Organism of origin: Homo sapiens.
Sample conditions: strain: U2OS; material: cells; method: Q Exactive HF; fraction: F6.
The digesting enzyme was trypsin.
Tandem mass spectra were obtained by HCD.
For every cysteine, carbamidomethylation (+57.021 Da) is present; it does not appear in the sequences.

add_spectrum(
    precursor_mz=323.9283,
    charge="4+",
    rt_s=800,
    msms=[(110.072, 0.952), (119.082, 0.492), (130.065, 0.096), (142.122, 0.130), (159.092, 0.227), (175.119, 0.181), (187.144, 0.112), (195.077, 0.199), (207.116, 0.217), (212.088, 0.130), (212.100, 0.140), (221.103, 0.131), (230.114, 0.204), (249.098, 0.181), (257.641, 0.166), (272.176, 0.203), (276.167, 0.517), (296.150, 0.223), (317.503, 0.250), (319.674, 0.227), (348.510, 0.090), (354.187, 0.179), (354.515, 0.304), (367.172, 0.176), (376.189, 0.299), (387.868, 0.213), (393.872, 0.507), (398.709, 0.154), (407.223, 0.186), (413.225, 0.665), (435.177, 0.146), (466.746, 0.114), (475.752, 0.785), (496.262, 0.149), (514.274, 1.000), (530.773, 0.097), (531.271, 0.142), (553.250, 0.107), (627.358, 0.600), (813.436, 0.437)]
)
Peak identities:
175.12,y1 +R
276.17,y2 +T
413.23,y3 +H
207.12,y3(2+)
514.27,y4 +T
257.64,y4(2+)
627.36,y5 +I
813.44,y6 +W
407.22,y6(2+)
475.75,y7(2+) +H
317.50,y7(3+)
393.87,y9(3+) +TQ
496.26,y4-H2O
398.71,y6-NH3(2+)
466.75,y7-H2O(2+)
530.77,y8-H2O(2+)
531.27,y8-NH3(2+)
187.14,a2
319.67,p-NH3(4+)
230.11,internal TQ
367.17,internal TQH
553.25,internal TQHW
110.07,imm(H)
159.09,imm(W)
Interpretation: LTQHWITHTR - confident
Error: +4.3 ppm | Matched intensity: 72% | Backbone bonds with an ion: 8 of 9 | Source protein: Zinc finger protein 473 (ZNF473, Q8WTR7) | Location: 224-233 | Precursor neutral mass: 1291.684 Da | Residues whose order the peaks leave open: T2-Q3